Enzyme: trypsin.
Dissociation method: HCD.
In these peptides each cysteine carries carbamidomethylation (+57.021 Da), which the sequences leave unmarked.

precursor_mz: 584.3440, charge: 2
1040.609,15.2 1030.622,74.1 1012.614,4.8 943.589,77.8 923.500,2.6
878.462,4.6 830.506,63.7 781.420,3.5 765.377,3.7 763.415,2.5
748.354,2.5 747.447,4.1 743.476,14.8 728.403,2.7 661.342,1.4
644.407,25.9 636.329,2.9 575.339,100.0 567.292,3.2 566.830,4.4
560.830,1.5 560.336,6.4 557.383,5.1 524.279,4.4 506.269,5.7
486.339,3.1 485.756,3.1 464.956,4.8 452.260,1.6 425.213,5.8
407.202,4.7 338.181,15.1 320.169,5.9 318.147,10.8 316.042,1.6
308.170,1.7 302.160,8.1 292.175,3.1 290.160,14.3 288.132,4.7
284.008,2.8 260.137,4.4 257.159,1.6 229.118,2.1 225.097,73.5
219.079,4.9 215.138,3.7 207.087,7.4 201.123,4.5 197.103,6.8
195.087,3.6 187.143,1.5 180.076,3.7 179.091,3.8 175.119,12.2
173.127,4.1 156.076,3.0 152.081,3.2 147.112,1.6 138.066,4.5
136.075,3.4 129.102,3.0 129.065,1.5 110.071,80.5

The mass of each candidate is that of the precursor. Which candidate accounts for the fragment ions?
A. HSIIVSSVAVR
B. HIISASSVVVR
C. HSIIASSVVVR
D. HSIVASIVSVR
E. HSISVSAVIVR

Selected: E, HSISVSAVIVR.

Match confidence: 0.99
Explained peaks:
* 110.071 = imm(H)
* 173.127 = internal SI-CO
* 175.119 = y1
* 197.103 = a2
* 201.123 = internal SI
* 207.087 = b2-H2O
* 225.097 = b2
* 257.159 = y2-NH3
* 320.169 = b3-H2O
* 338.181 = b3
* 407.202 = b4-H2O
* 425.213 = b4
* 486.339 = y4
* 506.269 = b5-H2O
* 524.279 = b5
* 575.339 = p-H2O++
* 644.407 = y6
* 743.476 = y7
* 781.420 = b8
* 830.506 = y8
* 943.589 = y9
* 1012.614 = y10-H2O
* 1030.622 = y10